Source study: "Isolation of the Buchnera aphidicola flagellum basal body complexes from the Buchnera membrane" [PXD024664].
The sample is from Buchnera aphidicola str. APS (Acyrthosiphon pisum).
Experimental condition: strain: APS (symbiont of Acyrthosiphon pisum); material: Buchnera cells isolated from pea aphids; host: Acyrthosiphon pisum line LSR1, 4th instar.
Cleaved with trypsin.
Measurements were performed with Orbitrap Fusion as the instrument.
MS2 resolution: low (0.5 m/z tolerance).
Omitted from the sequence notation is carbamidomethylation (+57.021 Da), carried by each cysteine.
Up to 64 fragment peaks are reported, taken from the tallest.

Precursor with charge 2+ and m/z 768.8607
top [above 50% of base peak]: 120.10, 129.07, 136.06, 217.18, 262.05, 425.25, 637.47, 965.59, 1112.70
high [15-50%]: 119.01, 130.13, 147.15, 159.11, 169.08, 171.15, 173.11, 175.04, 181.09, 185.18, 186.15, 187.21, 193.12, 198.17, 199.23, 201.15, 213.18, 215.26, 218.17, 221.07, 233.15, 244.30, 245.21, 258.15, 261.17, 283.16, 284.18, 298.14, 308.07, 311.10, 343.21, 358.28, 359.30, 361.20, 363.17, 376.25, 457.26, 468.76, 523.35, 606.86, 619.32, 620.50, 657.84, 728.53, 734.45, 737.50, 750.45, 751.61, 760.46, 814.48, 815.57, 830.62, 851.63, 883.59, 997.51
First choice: M[Oxidation]NYFNTLNFTQK [0.99]
Modified residues: oxidation on M1; Molecular formula: C69H101N17O21S; Calculated monoisotopic mass: 1535.7079 Da; Precursor error: -0.7 ppm; Bonds covered: 9 of 11; Neutral mass: 1535.707 Da; Order taken from the database: M1-N2, T10-Q11
What each peak is:
136.06  immonium Y
147.15  y1
262.05  b2
376.25  y3
425.25  b3
523.35  y4
637.47  y5
750.45  y6
851.63  y7
965.59  y8
997.51  b8-NH3
1112.70  y9